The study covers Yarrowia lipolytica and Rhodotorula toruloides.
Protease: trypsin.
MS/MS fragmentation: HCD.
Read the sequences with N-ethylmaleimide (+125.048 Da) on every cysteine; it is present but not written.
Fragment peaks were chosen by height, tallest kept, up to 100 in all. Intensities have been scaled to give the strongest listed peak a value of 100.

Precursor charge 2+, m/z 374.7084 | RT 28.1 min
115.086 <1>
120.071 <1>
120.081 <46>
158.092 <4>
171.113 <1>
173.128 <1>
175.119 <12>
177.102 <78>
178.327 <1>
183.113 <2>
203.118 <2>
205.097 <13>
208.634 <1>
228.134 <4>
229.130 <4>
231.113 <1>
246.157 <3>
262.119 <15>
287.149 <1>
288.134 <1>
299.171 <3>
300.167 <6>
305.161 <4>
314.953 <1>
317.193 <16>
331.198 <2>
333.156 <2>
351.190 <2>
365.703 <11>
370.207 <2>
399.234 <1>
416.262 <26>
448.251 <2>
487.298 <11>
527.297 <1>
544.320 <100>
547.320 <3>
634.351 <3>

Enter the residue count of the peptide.
Residues: 8.

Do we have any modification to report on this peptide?
No, none to report.

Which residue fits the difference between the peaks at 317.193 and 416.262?
The spacing of 99.069 matches valine (V), whose residue mass is 99.068.

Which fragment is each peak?
175.119 y1
246.157 y2
317.193 y3
416.262 y4
208.634 y4++
487.298 y5
544.320 y6
205.097 b2
262.119 b3
333.156 b4
158.092 y1-NH3
229.130 y2-NH3
300.167 y3-NH3
399.234 y4-NH3
527.297 y6-NH3
177.102 a2
305.161 a4
365.703 precursor-H2O++
171.113 internal AV
228.134 internal GAV
299.171 internal GAVA
120.081 F immonium

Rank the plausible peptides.
GFGAVAAR
Est. probability: 99%
Could also be: n/a

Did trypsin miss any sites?
None present.

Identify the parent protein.
RHTO0S18e00870g1_1 (RHTO0S_18e00870g, A0A061BKK4, Rhodotorula toruloides), residues 95 to 102 (other genes whose proteins hold it: 3).

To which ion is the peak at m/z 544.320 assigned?
What appears at m/z 544.320 is y6, namely the last 6 residues (GAVAAR), charge 1+.

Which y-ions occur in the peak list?
y1, y2, y3, y4, y5 and y6.